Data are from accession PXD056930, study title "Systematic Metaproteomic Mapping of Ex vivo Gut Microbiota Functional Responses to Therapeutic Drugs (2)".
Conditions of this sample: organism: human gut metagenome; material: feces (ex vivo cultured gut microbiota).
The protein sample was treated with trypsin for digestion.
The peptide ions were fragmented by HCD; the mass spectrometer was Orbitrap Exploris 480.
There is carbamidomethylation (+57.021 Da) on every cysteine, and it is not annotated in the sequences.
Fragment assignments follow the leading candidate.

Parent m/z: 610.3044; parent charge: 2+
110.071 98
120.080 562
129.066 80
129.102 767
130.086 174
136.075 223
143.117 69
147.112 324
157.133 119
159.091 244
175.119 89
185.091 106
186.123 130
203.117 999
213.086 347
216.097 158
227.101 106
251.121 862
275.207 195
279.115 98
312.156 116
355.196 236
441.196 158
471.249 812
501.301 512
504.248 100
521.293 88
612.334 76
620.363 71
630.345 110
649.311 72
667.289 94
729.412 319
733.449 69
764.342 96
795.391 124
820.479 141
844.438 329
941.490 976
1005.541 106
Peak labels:
m/z 147.11: y1+ +K
m/z 275.21: y2+ +K
m/z 501.30: y4+ +PE
m/z 630.35: y5+ +E
m/z 729.41: y6+ +V
m/z 844.44: y7+ +D
m/z 941.49: y8+ +P
m/z 471.25: y8++
m/z 279.12: b2+ +FM
m/z 129.10: y1-H2O+
m/z 130.09: y1-NH3+
m/z 612.33: y5-H2O+
m/z 251.12: a2+
m/z 185.09: int PD-CO
m/z 213.09: int PD
m/z 227.10: int EP
m/z 312.16: int PDV
m/z 355.20: int PEK
m/z 441.20: int PDVE
m/z 667.29: int PDVEPE
m/z 120.08: immonium F
Rank 1: FMPDVEPEKK
Confidence: very high, 99%
Monoisotopic mass: 1218.5955 Da
Precursor error: -1.0 ppm
Explained intensity: 70%
Cleavages seen: 7 of 9
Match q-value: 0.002
Neutral mass: 1218.594 Da